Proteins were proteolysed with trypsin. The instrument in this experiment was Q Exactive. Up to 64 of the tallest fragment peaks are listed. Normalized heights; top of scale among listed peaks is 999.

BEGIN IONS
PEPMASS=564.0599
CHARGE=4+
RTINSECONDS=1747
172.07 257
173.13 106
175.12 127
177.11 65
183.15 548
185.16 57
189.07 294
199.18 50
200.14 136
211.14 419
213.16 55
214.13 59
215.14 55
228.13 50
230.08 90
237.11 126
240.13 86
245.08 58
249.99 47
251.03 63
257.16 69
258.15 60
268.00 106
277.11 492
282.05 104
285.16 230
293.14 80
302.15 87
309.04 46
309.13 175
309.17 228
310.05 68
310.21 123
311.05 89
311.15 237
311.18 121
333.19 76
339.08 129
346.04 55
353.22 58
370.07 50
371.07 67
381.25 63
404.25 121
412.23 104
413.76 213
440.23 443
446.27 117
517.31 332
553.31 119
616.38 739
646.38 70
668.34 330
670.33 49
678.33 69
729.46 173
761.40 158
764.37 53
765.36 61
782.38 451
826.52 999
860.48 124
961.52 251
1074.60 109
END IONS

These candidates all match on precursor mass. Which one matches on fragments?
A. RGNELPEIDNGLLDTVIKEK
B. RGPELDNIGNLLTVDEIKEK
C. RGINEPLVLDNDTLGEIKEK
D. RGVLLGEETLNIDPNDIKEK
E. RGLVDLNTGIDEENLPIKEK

The peptide is RGPELDNIGNLLTVDEIKEK (B). Match counts for b and y ions: 2 for A, 12 for B, 3 for C, 2 for D and 2 for E.

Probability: 0.99
Assigned peaks: 214.13 is b2 | 258.15 is y2-H2O | 285.16 is internal NIG | 311.18 is b3 | 404.25 is y3 | 412.23 is a4 | 440.23 is b4 | 553.31 is b5 | 646.38 is y5 | 668.34 is b6 | 761.40 is y6 | 764.37 is b7-H2O | 782.38 is b7 | 860.48 is y7 | 961.52 is y8 | 1074.60 is y9